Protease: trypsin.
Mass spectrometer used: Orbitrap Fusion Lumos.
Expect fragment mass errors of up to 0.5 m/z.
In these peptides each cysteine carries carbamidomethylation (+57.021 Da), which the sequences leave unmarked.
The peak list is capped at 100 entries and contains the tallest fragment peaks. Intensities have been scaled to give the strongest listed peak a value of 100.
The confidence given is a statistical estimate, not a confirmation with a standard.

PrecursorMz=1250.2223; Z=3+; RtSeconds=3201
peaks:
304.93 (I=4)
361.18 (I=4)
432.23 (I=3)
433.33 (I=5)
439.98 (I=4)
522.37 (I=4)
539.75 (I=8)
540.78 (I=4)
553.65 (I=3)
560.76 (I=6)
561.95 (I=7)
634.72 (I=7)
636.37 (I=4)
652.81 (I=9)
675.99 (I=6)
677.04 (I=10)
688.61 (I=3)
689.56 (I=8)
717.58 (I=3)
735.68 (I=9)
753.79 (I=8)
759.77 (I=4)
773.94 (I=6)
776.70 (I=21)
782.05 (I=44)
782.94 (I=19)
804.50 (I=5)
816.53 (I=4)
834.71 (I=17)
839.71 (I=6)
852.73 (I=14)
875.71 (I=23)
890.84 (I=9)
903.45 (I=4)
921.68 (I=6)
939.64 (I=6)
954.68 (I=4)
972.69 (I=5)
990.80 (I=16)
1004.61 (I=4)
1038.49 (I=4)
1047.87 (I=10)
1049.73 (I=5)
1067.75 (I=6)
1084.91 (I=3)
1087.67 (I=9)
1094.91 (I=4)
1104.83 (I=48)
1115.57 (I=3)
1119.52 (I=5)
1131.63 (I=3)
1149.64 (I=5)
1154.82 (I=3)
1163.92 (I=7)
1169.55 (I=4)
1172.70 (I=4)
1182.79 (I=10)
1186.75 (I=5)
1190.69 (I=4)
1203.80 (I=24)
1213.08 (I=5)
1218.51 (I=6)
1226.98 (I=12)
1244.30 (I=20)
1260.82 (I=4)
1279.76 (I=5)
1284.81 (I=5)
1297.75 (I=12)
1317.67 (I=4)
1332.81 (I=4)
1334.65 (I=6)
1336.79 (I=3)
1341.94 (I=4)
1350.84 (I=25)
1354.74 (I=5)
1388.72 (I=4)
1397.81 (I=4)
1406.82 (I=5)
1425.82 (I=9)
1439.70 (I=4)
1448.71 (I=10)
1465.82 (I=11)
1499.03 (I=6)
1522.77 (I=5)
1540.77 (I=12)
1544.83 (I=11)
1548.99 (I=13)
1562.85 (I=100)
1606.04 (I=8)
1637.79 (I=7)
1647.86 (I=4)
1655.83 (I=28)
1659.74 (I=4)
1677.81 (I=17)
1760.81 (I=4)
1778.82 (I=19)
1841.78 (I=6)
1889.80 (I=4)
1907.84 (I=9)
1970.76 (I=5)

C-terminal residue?
R, that is, arginine.

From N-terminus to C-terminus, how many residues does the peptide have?
It has 34 residues.

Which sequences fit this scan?
ATAGHTITVSQDDGADDWETDPDFVNDVSEKEQR
Assignment confidence: 0.99

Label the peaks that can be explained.
y3 at 432.23, y11(2+) at 675.99, y5 at 689.56, b8-H2O at 735.68, b8 at 753.79, y6 at 776.70, y13(2+) at 782.05, b9-H2O at 834.71, y14(2+) at 839.71, b9 at 852.73, y7 at 875.71, b10 at 939.64, y16(2+) at 954.68, y8-H2O at 972.69, y8 at 990.80, y17(2+) at 1047.87, b11-H2O at 1049.73, b11 at 1067.75, y9-NH3 at 1087.67, y9 at 1104.83, b12 at 1182.79, y10 at 1203.80, y21(2+) or y33(3+) at 1226.98, b13-H2O at 1279.76, b13 at 1297.75, b14-H2O at 1336.79, y23(2+) at 1341.94, y11 at 1350.84, b14 at 1354.74, b15 at 1425.82, y12 at 1465.82, y26(2+) at 1499.03, b16 at 1540.77, y13-H2O at 1544.83, y13 at 1562.85, y28(2+) at 1606.04, b17 at 1655.83, y14 at 1677.81, y15 or b33-H2O(2+) at 1778.82, y16 at 1907.84

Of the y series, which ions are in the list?
y3, y5, y6, y7, y8, y9, y10, y11, y12, y13, y14, y16, y17, y23, y26 and y28.

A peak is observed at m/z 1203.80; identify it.
m/z 1203.80 is identified as y10, representing the last 10 residues (VNDVSEKEQR), charge 1+.

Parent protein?
Src substrate cortactin isoform X1 (CTTN, A0ABM5F9F7), residues 4 to 37.